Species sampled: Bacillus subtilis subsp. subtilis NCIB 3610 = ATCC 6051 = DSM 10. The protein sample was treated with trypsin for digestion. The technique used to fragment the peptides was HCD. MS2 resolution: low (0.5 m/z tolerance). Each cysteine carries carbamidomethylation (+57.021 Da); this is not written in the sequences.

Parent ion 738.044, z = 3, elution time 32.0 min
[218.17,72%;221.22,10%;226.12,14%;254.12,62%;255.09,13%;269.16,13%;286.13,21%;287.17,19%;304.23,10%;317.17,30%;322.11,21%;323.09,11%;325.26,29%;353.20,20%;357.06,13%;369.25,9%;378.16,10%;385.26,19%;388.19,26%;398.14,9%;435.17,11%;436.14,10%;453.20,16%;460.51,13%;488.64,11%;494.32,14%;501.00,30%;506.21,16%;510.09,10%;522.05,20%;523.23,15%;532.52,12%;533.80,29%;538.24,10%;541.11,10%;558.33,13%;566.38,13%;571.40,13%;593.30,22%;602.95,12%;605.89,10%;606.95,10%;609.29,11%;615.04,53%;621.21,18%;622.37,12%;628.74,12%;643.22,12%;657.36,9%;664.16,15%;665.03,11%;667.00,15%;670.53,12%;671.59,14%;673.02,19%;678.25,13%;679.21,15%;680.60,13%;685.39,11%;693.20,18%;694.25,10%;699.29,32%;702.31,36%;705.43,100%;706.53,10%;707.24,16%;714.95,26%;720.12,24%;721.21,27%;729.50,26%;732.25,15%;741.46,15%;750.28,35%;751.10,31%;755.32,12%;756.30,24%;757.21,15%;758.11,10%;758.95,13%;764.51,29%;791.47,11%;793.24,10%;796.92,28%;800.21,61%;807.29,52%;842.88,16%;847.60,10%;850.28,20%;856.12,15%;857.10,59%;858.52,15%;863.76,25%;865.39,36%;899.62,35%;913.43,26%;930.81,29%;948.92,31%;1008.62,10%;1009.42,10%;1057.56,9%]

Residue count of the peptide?
Residues: 22.

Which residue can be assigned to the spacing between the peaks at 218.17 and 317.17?
Gap: 99.00 | Match: valine (V) | Residue mass: 99.07

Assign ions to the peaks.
[(218.17, "y2+"), (317.17, "y3+"), (388.19, "y4+"), (685.39, "y7+"), (865.39, "y17++"), (1008.62, "y20++"), (254.12, "b3+"), (353.20, "b4+"), (621.21, "b6+"), (678.25, "b13++"), (764.51, "b15++"), (800.21, "b16++"), (948.92, "b19++"), (226.12, "a3+")]

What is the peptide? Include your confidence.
{"VPGVMHACGHDGHTAALLAVAK": "99%"}